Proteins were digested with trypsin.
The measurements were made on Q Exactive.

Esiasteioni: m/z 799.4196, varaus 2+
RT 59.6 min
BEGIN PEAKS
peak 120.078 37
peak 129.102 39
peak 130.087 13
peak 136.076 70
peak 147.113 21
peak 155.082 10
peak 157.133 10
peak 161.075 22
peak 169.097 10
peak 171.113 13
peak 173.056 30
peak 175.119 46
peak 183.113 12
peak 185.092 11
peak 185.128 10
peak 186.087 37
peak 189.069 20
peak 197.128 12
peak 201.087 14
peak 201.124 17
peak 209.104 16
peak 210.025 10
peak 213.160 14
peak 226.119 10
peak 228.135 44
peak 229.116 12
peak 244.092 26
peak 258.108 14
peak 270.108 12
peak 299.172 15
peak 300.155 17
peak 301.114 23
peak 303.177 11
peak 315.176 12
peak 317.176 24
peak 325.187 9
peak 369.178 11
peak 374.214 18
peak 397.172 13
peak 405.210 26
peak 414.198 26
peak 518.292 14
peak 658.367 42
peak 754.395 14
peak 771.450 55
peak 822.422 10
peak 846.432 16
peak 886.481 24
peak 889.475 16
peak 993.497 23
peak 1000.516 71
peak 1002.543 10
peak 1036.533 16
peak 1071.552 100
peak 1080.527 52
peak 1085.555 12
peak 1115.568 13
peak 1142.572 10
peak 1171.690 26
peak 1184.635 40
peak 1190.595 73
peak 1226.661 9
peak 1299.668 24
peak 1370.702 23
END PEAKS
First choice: INADLANDLGNLAQR (very strong)
Precursor mass error: +1.7 ppm
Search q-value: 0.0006
Precursor neutral mass: 1596.825 Da
Residues the ladder does not order: I1-N2, G10-L12
Labelled peaks:
175.12,y1
303.18,y2
374.21,y3
658.37,y6
771.45,y7
886.48,y8
1000.52,y9
1071.55,y10
1184.64,y11
1299.67,y12
1370.70,y13
228.14,b2
299.17,b3
414.20,b4
397.17,b4-NH3
300.16,int ADL
301.11,int NAD